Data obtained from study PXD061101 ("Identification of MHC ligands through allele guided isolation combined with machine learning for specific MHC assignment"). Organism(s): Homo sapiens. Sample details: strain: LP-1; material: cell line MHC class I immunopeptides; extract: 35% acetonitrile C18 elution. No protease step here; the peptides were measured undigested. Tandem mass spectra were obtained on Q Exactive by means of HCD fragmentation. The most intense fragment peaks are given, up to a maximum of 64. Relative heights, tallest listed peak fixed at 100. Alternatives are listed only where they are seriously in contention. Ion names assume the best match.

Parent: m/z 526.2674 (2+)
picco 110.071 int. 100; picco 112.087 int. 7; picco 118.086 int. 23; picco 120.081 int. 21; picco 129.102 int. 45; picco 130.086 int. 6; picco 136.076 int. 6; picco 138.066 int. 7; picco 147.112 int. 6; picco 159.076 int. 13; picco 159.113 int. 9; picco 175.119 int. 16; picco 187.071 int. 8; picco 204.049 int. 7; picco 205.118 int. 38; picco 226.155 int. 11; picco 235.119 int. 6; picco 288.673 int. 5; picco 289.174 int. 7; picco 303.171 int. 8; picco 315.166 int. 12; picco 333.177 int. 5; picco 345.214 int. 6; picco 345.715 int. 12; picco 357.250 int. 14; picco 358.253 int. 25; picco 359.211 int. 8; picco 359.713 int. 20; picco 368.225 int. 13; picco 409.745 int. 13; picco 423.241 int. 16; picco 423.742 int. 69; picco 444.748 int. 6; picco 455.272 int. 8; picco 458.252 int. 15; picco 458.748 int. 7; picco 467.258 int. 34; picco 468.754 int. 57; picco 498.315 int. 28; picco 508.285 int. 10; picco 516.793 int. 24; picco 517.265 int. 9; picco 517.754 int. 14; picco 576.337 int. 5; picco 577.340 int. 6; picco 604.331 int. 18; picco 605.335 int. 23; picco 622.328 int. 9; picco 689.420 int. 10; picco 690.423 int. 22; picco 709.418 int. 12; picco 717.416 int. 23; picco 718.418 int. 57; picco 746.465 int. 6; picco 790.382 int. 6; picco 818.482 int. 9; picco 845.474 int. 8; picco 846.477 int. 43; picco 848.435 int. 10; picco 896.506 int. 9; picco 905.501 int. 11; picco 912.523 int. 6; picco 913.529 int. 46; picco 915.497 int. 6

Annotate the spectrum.
- y_1 +R, 175.119
- y_4 +VFS, 508.285
- y_5 +N, 622.328
- y_8(2+) +ASR, 468.754
- b_2 +DA, 187.071
- b_7, 790.382
- y_7-NH3, 848.435
- a_2, 159.076
- precursor-H2O(2+), 517.265
- precursor-NH3(2+), 517.754
- immonium R-NH3, 112.087
- immonium F, 120.081

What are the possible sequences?
DASRNVFSR
Confidence: very strong
Also possible: none found
Probably co-isolated: HPRGGVIQSV (2+, m/z 525.30): y_1 118.086, y_2 205.118, b_2 235.119, y_3 333.177, b_6 604.331, b_7 717.416, b_8 845.474, y_9 912.523